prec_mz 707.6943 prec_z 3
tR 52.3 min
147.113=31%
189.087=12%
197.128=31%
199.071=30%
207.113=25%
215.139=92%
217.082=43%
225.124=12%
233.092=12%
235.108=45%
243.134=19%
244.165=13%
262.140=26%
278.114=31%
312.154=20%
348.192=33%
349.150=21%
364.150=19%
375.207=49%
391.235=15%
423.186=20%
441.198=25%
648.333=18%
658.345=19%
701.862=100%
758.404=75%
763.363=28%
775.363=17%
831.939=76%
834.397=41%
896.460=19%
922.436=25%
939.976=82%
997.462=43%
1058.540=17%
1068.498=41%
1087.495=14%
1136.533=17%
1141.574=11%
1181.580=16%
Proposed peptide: EISEFISTRPVTQEELDK
Probability correct: 99%
Other candidates: nothing close
Modified residues: none
Formula: C92H149N23O34
Monoisotopic mass: 2120.0637 Da
Cleavages seen: 9 of 17
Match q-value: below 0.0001
Residues whose order the peaks leave open: E1-I2, T8-R9, P10-L16
Peak identities:
147.113=31% "y1"
189.087=12% "internal ST"
197.128=31% "internal PV"
199.071=30% "internal SE-H2O"
207.113=25% "unknown"
215.139=92% "a2"
217.082=43% "internal SE"
225.124=12% "b2-H2O"
233.092=12% "unknown"
235.108=45% "unknown"
243.134=19% "b2"
244.165=13% "unknown"
262.140=26% "y2"
278.114=31% "unknown"
312.154=20% "b3-H2O"
348.192=33% "unknown"
349.150=21% "unknown"
364.150=19% "internal SEF"
375.207=49% "unknown"
391.235=15% "unknown"
423.186=20% "unknown"
441.198=25% "b4-H2O"
648.333=18% "unknown"
658.345=19% "y11 2+"
701.862=100% "y12 2+"
758.404=75% "y13 2+"
763.363=28% "unknown"
775.363=17% "unknown"
831.939=76% "y14 2+"
834.397=41% "unknown"
896.460=19% "y15 2+"
922.436=25% "unknown"
939.976=82% "y16 2+"
997.462=43% "unknown"
1058.540=17% "y9"
1068.498=41% "unknown"
1087.495=14% "unknown"
1136.533=17% "unknown"
1141.574=11% "unknown"
1181.580=16% "unknown"
Likely co-fragmented peptide: YALAYADGAEFPK, 2+, precursor 708.35. Ions: b2 235.108, y2 244.165, b3 348.192, y3 391.235, y6 648.333, y7 763.363, y8 834.397, y9 997.462, y10 1068.498, y11 1181.580

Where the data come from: Sample species: Maribacter sp. MAR_2009_72. The sample: strain: MAR_2009_72 (DSM 29384); material: cells; medium: HaHa_100V with 0.3 g/L casamino acids; treatment: galactose; dose: 2 g/L; time: harvest at OD600 0.25. enzyme=trypsin. Spectra were acquired by HCD fragmentation; the instrument was Q Exactive HF.